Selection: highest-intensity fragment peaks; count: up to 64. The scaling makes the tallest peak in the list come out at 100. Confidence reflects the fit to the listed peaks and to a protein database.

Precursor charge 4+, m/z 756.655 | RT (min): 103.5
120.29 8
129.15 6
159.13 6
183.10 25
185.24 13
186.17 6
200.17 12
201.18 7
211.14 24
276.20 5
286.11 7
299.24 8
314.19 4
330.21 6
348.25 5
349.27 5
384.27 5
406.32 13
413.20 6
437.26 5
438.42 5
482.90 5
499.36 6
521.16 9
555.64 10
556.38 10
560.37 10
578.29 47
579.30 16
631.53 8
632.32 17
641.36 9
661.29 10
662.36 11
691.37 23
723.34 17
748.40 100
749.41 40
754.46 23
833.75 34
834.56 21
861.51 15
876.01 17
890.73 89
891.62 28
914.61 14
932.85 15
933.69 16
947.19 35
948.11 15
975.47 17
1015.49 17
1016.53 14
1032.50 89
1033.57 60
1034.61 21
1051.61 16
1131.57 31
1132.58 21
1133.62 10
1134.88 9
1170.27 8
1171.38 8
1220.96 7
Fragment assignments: y4 at 406.32, y5 at 521.16, y6 at 578.29, y7 at 691.37, y8 at 748.40, y9 at 861.51, y10 at 975.47, y11 at 1032.50, y12 at 1131.57, b2 at 211.14, b9²⁺ at 482.90, b16²⁺ at 833.75, b17²⁺ at 890.73, b18²⁺ at 947.19, y1-H2O at 129.15, y6-H2O at 560.37, y11-NH3 at 1015.49, a2 at 183.10, a10 at 1051.61, y6+i at 579.30, y8+i at 749.41, y11-NH3+i at 1016.53, y11+i at 1033.57, y12+i at 1132.58
Leading candidate: LPPNKLVSDDLDSSLANLVGNLGIGN(+0.98)GTTK
Confidence: 0.90
Lower-ranked matches: none found
Elemental formula: C130H219N35O47
Calculated mass: 3022.5823 Da
Matched intensity: 64%
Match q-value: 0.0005
From protein: Phosphatidylinositol-binding clathrin assembly protein (Picalm, Q7M6Y3)
Residues: 530-559
Taxon: Mus musculus
Neutral mass: 3022.591 Da
Order not shown by the fragments: L1-P2, P3-D9, D10-A16, G27-K30

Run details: This sample is of Mus musculus origin. Sample conditions: strain: Swiss; material: brain synaptic membrane fraction; time: postnatal day 15. Digest: trypsin. MS instrument: Orbitrap Fusion | fragmentation: HCD. MS2 resolution: low (0.5 m/z tolerance).